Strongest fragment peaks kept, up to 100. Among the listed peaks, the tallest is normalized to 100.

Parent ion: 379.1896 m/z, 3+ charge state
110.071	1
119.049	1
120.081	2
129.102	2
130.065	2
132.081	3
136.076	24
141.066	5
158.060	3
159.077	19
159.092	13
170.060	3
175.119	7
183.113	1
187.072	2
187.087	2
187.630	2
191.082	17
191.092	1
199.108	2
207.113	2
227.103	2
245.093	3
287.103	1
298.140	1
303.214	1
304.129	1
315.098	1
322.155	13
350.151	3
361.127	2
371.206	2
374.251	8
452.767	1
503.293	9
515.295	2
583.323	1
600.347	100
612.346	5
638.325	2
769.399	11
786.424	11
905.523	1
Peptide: DAYWPEAKR (prob. 0.99)
Mods: none
Monoisotopic mass: 1134.5458 Da
Precursor mass error: +1.0 ppm
Matched intensity: 77%
Bond coverage: 7 of 8
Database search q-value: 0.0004
Protein's organism: Homo sapiens
Neutral mass: 1134.547 Da
Assignments:
136.076 imm. Y
159.077 a(2)
159.092 imm. W
175.119 y(1)
187.072 b(2)
187.630 y(3)(2+)
199.108 internal PE-28
227.103 internal PE
298.140 internal PEA
303.214 y(2)
322.155 internal YW-28
350.151 internal YW
374.251 y(3)
503.293 y(4)
583.323 y(5)-17
600.347 y(5)
769.399 y(6)-17
786.424 y(6)

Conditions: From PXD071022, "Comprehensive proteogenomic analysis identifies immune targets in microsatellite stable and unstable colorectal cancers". Source species: Homo sapiens. Conditions of this sample: material: primary tumor tissue (colon); clinical group: colorectal adenocarcinoma; extract: HLA class I peptides (W6/32 immunoprecipitation). The samples were not digested with a protease. For these measurements the instrument was Orbitrap Ascend.